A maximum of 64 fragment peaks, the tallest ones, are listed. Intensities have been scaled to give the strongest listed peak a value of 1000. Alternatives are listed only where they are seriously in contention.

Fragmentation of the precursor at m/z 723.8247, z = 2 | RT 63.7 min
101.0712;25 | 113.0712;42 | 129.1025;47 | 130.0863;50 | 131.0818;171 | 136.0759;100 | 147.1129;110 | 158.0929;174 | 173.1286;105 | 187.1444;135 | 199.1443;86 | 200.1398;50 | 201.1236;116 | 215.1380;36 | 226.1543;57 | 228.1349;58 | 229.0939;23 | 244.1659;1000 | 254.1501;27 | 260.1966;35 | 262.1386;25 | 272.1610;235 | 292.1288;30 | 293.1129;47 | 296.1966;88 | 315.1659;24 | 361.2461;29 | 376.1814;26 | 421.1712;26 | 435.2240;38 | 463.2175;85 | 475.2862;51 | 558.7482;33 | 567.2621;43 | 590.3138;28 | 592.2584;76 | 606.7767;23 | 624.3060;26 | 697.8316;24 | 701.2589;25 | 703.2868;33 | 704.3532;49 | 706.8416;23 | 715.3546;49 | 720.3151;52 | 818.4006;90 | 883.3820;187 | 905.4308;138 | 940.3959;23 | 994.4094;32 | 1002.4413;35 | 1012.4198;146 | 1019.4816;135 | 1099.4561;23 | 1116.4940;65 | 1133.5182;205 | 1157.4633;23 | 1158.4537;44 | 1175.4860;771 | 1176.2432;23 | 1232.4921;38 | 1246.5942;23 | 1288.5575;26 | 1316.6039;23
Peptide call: (cam)-TIYEYQESNDK
Match confidence: 55%
Not ruled out: something else, 45%
Neutral mass: 1445.635 Da
Identified fragments: a2 244.17, y9 1175.49, b2 272.16, y7 883.38, a1 131.08, y8 1012.42, y1 147.11, Imm-Y 136.08, y4 463.22, y5 592.26, y6 720.32, y1-NH3 130.09, YE internal 293.11, y1-H2O 129.10, y9-NH3 1158.45, b3 435.22, y6-NH3 703.29, y8-H2O 994.41, YQ internal 292.13, b2-H2O 254.15, y3 376.18, EYQ internal 421.17, y10 1288.56, Imm-Q 101.07, y2 262.14, y9-H2O 1157.46

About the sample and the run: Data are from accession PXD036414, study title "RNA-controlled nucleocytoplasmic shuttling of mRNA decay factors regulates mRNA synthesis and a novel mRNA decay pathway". The biological source of the sample is Saccharomyces cerevisiae. Sample conditions: treatment: anti-FLAG pull-down (bait Xrn1-FLAG); extract: SDS-PAGE in-gel tryptic digest. Proteins were digested with trypsin. Instrument: Q Exactive, HCD.